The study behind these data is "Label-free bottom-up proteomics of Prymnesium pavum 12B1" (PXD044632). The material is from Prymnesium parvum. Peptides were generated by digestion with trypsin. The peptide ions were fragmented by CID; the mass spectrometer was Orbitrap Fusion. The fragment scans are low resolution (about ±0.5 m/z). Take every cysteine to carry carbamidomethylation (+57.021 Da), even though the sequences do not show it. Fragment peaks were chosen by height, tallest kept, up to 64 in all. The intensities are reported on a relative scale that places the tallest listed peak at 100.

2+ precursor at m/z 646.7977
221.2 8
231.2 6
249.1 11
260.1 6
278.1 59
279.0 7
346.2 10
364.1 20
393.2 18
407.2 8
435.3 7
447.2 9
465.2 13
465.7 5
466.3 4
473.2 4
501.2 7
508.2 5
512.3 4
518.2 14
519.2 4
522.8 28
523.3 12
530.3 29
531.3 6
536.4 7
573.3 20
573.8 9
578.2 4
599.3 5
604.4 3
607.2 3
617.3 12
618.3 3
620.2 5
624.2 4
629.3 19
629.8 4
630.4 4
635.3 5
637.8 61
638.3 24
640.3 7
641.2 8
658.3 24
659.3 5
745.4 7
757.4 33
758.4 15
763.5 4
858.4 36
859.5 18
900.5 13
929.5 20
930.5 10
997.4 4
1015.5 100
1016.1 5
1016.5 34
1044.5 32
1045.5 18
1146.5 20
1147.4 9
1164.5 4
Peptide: FTDATVQHDMK [0.99]
PTMs: none | Monoisotopic mass: 1291.5867 Da | Matched intensity: 80% | Backbone bonds with an ion: 10 of 10 | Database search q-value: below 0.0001 | Protein: Uncharacterized protein (AB1Y20_014575, A0AB34IES0) | Protein positions: 98-108 | Species: Prymnesium parvum | Observed mass: 1291.581 Da
Peak labels: a_2 221.2 | b_2-18 231.2 | b_2 249.1 | y_2-18 260.1 | y_2 278.1 | b_3-18 346.2 | b_3 364.1 | y_3 393.2 | a_4 407.2 | b_4 435.3 | y_8^2 465.2 | y_4-18 512.3 | b_5-18 518.2 | b_5-18 iso1 519.2 | y_9^2 522.8 | y_4 530.3 | y_4 iso1 531.3 | b_5 536.4 | y_10^2 573.3 | b_6-18 617.3 | b_6 635.3 | parent-18^2 637.8 | y_5-18 640.3 | y_5-17 641.2 | y_5 658.3 | y_5 iso1 659.3 | b_7-18 745.4 | y_6 757.4 | y_6 iso1 758.4 | b_7 763.5 | y_7 858.4 | y_7 iso1 859.5 | b_8 900.5 | y_8 929.5 | y_8 iso1 930.5 | b_9-18 997.4 | b_9 1015.5 | y_9 1044.5 | y_9 iso1 1045.5 | b_10 1146.5 | b_10 iso1 1147.4